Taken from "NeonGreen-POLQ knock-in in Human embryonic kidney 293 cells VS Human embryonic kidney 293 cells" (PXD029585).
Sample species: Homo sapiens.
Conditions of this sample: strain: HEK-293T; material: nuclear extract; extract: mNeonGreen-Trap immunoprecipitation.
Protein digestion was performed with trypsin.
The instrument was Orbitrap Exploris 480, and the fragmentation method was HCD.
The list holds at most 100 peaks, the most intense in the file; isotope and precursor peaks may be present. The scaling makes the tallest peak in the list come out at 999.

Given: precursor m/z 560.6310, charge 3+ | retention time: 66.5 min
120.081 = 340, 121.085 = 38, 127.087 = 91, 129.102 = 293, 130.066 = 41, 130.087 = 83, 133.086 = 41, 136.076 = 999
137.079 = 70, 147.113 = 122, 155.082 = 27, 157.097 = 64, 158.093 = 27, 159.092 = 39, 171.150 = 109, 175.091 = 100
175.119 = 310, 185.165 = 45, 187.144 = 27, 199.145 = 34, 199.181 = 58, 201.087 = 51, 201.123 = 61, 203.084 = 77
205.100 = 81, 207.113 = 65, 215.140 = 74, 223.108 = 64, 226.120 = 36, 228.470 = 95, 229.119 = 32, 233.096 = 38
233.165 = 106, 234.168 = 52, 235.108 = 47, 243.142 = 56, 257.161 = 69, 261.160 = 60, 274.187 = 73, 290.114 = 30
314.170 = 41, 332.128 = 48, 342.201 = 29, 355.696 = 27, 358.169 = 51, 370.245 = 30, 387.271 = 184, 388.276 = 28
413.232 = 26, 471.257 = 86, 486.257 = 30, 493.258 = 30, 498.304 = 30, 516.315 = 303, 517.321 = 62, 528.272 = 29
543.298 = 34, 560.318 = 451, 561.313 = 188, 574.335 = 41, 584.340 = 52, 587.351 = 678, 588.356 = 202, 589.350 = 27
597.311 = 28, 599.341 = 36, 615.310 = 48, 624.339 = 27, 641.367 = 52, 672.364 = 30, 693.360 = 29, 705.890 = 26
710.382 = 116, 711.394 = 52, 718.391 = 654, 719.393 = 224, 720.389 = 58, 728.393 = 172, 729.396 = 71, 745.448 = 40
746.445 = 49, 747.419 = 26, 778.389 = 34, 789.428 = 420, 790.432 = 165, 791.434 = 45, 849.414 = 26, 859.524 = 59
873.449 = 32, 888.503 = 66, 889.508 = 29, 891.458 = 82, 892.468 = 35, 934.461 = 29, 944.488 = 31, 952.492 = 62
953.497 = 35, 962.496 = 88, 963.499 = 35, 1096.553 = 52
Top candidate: NKDLIGSYAMAELVR (98%)
Modified residues: none
Chemical formula: C73H122N20O23S
Calculated mass: 1678.8712 Da
Bond coverage: 12 of 14
Protein: Splicing regulator ARVCF (ARVCF, O00192)
Protein positions: 742-756
Fragment matches: imm(Y) (136.076) | imm(Y) 13C (137.079) | y1-NH3 (158.093) | int(AM-CO) (175.091) | y1 (175.119) | int(AE) (201.087) | int(DL-CO) (201.123) | int(AM) (203.084) | int(YA-CO) (207.113) | b2-NH3 (226.120) | int(DL) (229.119) | int(YA) (235.108) | y2-NH3 (257.161) | y2 (274.187) | int(AEL) (314.170) | int(MAE) (332.128) | int(DLI) (342.201) | b7-H2O^2+ (355.696) | b3 (358.169) | y3-NH3 (370.245) | y3 (387.271) | y3 13C (388.276) | b4 (471.257) | y4-H2O (498.304) | y4 (516.315) | y4 13C (517.321) | b5 (584.340) | y5 (587.351) | y5 13C (588.356) | b6-NH3 (624.339) | b6 (641.367) | b7-H2O (710.382) | y6 (718.391) | y6 13C (719.393) | b7 (728.393) | b7 13C (729.396) | y7 (789.428) | y7 13C (790.432) | y7 13C2 (791.434) | b8-H2O (873.449) | b8 (891.458) | b8 13C (892.468) | b9-H2O (944.488) | y8 (952.492) | y8 13C (953.497) | b9 (962.496) | b9 13C (963.499) | y10 (1096.553)